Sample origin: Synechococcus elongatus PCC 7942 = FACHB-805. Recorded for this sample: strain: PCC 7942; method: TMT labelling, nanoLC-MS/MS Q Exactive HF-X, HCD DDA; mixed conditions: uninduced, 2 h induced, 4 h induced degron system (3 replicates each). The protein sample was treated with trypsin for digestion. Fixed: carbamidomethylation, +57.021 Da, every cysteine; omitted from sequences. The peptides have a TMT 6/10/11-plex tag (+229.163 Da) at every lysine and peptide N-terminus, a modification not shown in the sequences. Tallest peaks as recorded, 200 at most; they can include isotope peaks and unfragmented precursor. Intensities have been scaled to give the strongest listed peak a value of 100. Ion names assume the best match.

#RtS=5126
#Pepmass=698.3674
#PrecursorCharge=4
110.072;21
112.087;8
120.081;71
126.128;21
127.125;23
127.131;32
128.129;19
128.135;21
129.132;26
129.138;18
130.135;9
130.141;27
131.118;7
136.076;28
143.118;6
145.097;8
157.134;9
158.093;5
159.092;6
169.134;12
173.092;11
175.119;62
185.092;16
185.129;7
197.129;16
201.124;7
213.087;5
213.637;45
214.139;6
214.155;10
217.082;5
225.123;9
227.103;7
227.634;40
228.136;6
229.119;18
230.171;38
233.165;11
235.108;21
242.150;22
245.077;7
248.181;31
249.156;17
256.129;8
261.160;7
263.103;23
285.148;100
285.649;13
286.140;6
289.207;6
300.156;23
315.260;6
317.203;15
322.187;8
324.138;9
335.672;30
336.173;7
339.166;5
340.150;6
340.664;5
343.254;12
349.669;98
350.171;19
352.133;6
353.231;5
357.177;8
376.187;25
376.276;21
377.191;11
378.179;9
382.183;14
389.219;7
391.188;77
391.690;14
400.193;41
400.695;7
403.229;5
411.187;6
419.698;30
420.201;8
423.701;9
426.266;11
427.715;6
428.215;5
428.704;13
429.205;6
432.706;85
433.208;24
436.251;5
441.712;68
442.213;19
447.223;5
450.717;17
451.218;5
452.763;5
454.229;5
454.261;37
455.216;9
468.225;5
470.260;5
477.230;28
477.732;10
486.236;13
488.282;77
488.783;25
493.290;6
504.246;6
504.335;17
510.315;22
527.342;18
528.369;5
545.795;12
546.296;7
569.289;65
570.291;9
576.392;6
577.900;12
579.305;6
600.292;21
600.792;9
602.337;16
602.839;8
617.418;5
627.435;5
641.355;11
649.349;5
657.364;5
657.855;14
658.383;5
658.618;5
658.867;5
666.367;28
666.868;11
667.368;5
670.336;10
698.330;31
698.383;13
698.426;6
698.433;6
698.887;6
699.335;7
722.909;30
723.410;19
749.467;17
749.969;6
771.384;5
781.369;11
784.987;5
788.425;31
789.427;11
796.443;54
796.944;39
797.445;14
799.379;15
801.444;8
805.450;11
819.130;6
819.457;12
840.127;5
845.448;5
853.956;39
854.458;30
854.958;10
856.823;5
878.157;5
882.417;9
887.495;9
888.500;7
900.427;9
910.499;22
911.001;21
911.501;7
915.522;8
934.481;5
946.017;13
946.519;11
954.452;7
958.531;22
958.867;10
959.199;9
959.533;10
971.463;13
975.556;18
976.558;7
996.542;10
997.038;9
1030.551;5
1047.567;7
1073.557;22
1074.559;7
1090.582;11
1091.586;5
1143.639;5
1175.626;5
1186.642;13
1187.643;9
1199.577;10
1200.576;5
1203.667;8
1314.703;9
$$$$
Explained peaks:
175.119 y1 +R
527.342 y4 +PVR
658.383 y5 +M
805.450 y6 +F
403.229 y6++
452.763 y7++ +V
975.556 y8 +A
488.282 y8++
1090.582 y9 +D
545.795 y9++
1203.667 y10 +L
602.337 y10++
666.367 y11++ +Q
722.909 y12++ +L
796.443 y13++ +F
853.956 y14++ +D
910.499 y15++ +L
946.017 y16++ +A
996.542 y17++ +T
317.203 b1 +S
454.261 b2 +H
227.634 b2++
569.289 b3 +D
285.148 b3++
349.669 b4++ +E
799.379 b5 +T
400.193 b5++
900.427 b6 +T
450.717 b6++
971.463 b7 +A
486.236 b7++
1199.577 b9 +LD
600.292 b9++
158.093 y1-NH3
510.315 y4-NH3
641.355 y5-NH3
788.425 y6-NH3
887.495 y7-NH3
958.531 y8-NH3
1073.557 y9-NH3
1186.642 y10-NH3
1314.703 y11-NH3
657.364 y11-H2O++
657.855 y11-NH3++
845.448 y14-NH3++
436.251 b2-H2O
340.664 b4-H2O++
781.369 b5-H2O
391.188 b5-H2O++
882.417 b6-H2O
441.712 b6-H2O++
477.230 b7-H2O++
289.207 a1
426.266 a2
771.384 a5
145.097 int. TA-CO
157.134 int. AL-CO
169.134 int. PV-CO
173.092 int. TA
185.129 int. AL
197.129 int. PV
201.124 int. LD-CO
214.155 int. LQ-CO
217.082 int. DE-CO
229.119 int. LD
233.165 int. FL-CO
235.108 int. DF-CO
242.150 int. LQ
245.077 int. DE
261.160 int. FL
263.103 int. DF
286.140 int. DAV
300.156 int. ALD
353.231 int. PVR
357.177 int. QLD
376.187 int. LDF
389.219 int. FLQ
428.215 int. QLDA
433.208 int. DAVF
447.223 int. ALDF
470.260 int. LQLD
504.246 int. DFLQ
110.072 H immonium
112.087 R-NH3 immonium
120.081 F immonium
230.171 whole tag
126.128 tag reporter
127.125 tag reporter
127.131 tag reporter
128.129 tag reporter
128.135 tag reporter
129.132 tag reporter
129.138 tag reporter
130.135 tag reporter
130.141 tag reporter
228.136 b2++ iso1
285.649 b3++ iso1
350.171 b4++ iso1
377.191 int. LDF iso1
391.690 b5-H2O++ iso1
400.695 b5++ iso1
442.213 b6-H2O++ iso1
451.218 b6++ iso1
477.732 b7-H2O++ iso1
488.783 y8++ iso1
546.296 y9++ iso1
570.291 b3 iso1
600.792 b9++ iso1
602.839 y10++ iso1
666.868 y11++ iso1
667.368 y11++ iso2
723.410 y12++ iso1
789.427 y6-NH3 iso1
796.944 y13++ iso1
797.445 y13++ iso2
854.458 y14++ iso1
854.958 y14++ iso2
888.500 y7-NH3 iso1
911.001 y15++ iso1
911.501 y15++ iso2
946.519 y16++ iso1
959.533 y8-NH3 iso1
976.558 y8 iso1
997.038 y17++ iso1
1074.559 y9-NH3 iso1
1091.586 y9 iso1
1187.643 y10-NH3 iso1
1200.576 b9 iso1
Top candidate: SHDETTALDFLQLDAVFMPVRR
How sure: 0.99
Other candidates: -
Mods: only the fixed ones; Bonds covered: 19 of 21; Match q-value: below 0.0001; Protein match: DNA-directed RNA polymerase subunit alpha (rpoA, Q31L30); Protein's organism: Synechococcus elongatus; Measured neutral mass: 2789.440 Da